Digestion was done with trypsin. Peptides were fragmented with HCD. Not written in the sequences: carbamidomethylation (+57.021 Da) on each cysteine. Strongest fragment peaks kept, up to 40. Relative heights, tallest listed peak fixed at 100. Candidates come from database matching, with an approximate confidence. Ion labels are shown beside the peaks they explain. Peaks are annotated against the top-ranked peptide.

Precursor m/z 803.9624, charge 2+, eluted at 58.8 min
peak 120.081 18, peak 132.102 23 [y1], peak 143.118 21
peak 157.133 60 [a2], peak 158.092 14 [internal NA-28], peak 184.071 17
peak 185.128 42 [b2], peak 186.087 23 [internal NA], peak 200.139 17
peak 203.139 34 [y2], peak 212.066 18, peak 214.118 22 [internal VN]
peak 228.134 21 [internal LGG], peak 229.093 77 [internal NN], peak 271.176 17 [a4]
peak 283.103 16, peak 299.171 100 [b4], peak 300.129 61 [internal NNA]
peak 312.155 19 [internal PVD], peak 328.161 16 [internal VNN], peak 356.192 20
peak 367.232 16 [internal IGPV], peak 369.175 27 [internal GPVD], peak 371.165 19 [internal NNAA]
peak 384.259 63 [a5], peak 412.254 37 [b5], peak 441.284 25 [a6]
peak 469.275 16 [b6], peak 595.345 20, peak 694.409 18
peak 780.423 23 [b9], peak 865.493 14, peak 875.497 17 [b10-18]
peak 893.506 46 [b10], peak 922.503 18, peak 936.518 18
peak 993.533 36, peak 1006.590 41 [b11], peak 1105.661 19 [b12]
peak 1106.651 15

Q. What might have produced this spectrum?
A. ALGGIGPVDLLVNNAAL
Conf.: 99%